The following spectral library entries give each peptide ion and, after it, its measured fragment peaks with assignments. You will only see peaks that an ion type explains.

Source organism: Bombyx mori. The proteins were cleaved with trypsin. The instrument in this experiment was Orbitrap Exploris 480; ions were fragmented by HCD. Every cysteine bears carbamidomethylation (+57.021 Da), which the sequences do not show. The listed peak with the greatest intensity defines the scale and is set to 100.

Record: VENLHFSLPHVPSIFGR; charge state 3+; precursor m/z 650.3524
158.093; 1% y1-NH3
167.081; 1% internal PS-H2O
175.119; 6% y1
185.093; 3% internal PS
201.124; 7% a2
207.125; 10% internal PH-CO
215.114; 1% y2-NH3
229.119; 8% b2
232.141; 1% y2
235.120; 9% internal PH
244.094; 2% internal EN
257.141; 1% internal HF-CO
280.167; 2% internal SLP-H2O
285.135; 3% internal HF
298.177; 3% internal SLP
334.189; 2% internal PHV
338.694; 8% y6²⁺
343.162; 7% b3
362.182; 2% y3-NH3
365.195; 2% internal NLH
379.211; 3% y3
414.208; 1% b7²⁺
428.251; 1% a4
456.247; 1% b4
456.752; 4% y8²⁺
470.749; 1% b8²⁺
485.255; 2% internal LHFS
492.298; 3% y4
505.285; 4% y9²⁺
510.269; 2% b9-H2O²⁺
519.279; 2% b9²⁺
565.310; 4% a5
579.326; 7% y5
587.806; 12% b10²⁺
593.307; 4% b5
658.371; 3% y6-H2O
659.355; 4% y6-NH3
676.380; 100% y6
712.378; 3% a6
740.375; 4% b6
747.410; 2% y13²⁺
775.448; 12% y7
809.397; 3% b7-H2O
827.406; 6% b7
912.506; 6% y8
922.482; 12% b8-H2O
940.492; 20% b8
1009.561; 10% y9
1037.545; 7% b9
1122.650; 1% y10
1174.591; 2% b10
1209.671; 3% y11
1356.744; 2% y12
Reliability: 0.99

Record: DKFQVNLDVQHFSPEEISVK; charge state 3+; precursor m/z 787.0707
200.139; 15% internal QV-CO
214.119; 10% internal VN
226.119; 100% b2-H2O
227.101; 18% b2-NH3
228.134; 28% internal QV
244.130; 68% b2
246.183; 31% y2
276.135; 45% internal FQ
285.134; 10% internal HF
333.214; 57% y3
343.160; 15% internal NLD
356.144; 27% internal PEE
363.203; 10% a3
373.187; 36% b3-H2O
375.202; 14% internal FQV
391.199; 45% b3
442.231; 19% internal VNLD
446.299; 30% y4
469.222; 9% internal HFSP
502.233; 12% b4-NH3
519.260; 17% b4
556.260; 13% internal PEEIS
575.343; 17% y5
586.801; 36% y10²⁺
590.329; 12% a5
601.295; 13% b5-NH3
618.328; 23% b5
642.320; 13% y11-NH3²⁺
662.833; 13% b11²⁺
700.365; 18% y12²⁺
732.359; 9% b6
736.365; 9% b12²⁺
748.725; 10% y19³⁺
757.883; 11% y13²⁺
779.883; 18% b13²⁺
801.440; 64% y7
814.412; 12% y14²⁺
845.449; 9% b7
871.443; 55% y15²⁺
888.471; 86% y8
892.935; 11% b15²⁺
920.978; 47% y16²⁺
943.459; 12% b8-NH3
957.460; 21% b16²⁺
960.489; 30% b8
975.993; 11% y17-H2O²⁺
976.502; 34% y17-NH3²⁺
985.021; 19% y17²⁺
1035.541; 78% y9
1049.015; 9% b18-NH3²⁺
1058.546; 51% y18²⁺
1154.571; 9% y10-H2O
1172.594; 62% y10
1187.602; 30% b10
1283.631; 9% y11-NH3
1300.655; 19% y11
1399.734; 12% y12
1514.746; 13% y13
Reliability: 0.99

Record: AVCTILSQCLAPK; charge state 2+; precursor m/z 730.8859
171.113; 5% b2
226.155; 12% y2-H2O
244.166; 100% y2
296.198; 3% internal ILS-H2O
314.209; 1% internal ILS
315.204; 5% y3
331.145; 4% b3
345.160; 2% internal CLA
376.129; 1% internal SQC
414.181; 3% b4-H2O
428.289; 1% y4
432.194; 2% b4
489.212; 1% internal LSQC
527.269; 3% b5-H2O
588.319; 3% y5
716.381; 2% y6
803.412; 10% y7
916.495; 12% y8
1029.582; 4% y9
1130.630; 4% y10
1217.610; 1% b11
1218.606; 1% b11+i
1290.649; 2% y11
Reliability: 0.99

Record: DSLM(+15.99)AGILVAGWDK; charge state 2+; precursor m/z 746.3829
159.092; 53% imm(W)
175.072; 12% a2
203.067; 27% b2
228.136; 18% internal VAG
242.151; 19% internal AGI
244.134; 12% y2-H2O
262.141; 46% y2
276.103; 15% internal M(+15.99)AG
284.199; 15% internal GIL
298.141; 93% b3-H2O
316.152; 48% b3
389.190; 17% internal LM(+15.99)AG
430.173; 18% internal AGWD
445.180; 15% b4-H2O
448.223; 22% y3
463.184; 31% b4
505.243; 68% y4
576.280; 100% y5
675.352; 50% y6
788.432; 80% y7
901.520; 21% y8
958.540; 84% y9
1029.574; 87% y10
1112.617; 24% y11-CH4SO
1176.627; 22% y11
Reliability: 0.99

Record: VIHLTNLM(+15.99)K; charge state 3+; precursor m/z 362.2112
129.103; 100% y1-H2O
130.086; 35% y1-NH3
147.113; 44% y1
185.165; 30% a2
204.121; 7% y3²⁺
213.161; 8% b2
230.149; 36% y2-CH4SO
276.138; 12% y2-H2O
294.149; 58% y2
329.182; 19% internal LTN
332.209; 11% b3-H2O
334.188; 15% internal HLT-H2O
343.234; 17% y3-CH4SO
350.220; 96% b3
352.201; 10% internal HLT
364.236; 27% internal IHL
404.738; 77% y7-CH4SO²⁺
407.232; 35% y3
427.731; 17% y7-H2O²⁺
428.225; 19% y7-NH3²⁺
436.738; 73% y7²⁺
457.277; 22% y4-CH4SO
461.279; 9% y8-CH4SO²⁺
463.305; 19% b4
466.243; 10% internal HLTN
484.764; 8% y8-NH3²⁺
493.276; 14% y8²⁺
521.274; 20% y4
546.348; 14% b5-H2O
558.324; 33% y5-CH4SO
564.352; 10% b5
622.329; 36% y5
671.411; 67% y6-CH4SO
678.398; 9% b6
718.387; 18% y6-NH3
735.410; 49% y6
Reliability: 0.99